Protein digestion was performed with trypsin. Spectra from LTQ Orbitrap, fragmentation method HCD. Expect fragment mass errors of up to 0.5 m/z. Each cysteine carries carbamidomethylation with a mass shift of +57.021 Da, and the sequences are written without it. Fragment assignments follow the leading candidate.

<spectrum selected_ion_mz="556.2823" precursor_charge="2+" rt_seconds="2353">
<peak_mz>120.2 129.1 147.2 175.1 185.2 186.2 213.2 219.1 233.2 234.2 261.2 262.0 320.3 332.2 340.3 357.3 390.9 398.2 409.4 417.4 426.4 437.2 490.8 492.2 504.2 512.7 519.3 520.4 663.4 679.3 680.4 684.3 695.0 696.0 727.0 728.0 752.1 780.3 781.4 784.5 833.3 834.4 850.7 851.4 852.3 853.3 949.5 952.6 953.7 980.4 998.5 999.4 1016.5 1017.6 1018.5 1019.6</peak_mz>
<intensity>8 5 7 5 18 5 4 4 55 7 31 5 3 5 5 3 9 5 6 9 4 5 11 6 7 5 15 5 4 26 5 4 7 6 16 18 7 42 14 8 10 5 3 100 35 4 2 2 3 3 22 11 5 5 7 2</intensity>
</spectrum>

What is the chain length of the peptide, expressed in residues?
Residue count: 10.

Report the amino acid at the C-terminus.
Arginine [R].

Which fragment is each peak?
120.2 Imm-F, 175.1 y1, 233.2 a2, 261.2 b2, 332.2 b3, 340.3 y6 2+, 357.3 y3-H2O, 390.9 y7 2+, 417.4 y8-H2O 2+, 426.4 y8 2+, 490.8 y9-H2O 2+, 519.3 y5, 520.4 y5 13C, 679.3 y6, 680.4 y6 13C, 780.3 y7, 781.4 y7 13C, 833.3 y8-H2O, 851.4 y8, 852.3 y8 13C, 980.4 y9-H2O, 998.5 y9, 999.4 y9 13C

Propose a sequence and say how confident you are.
IFATCGSTVR
Match confidence: almost certain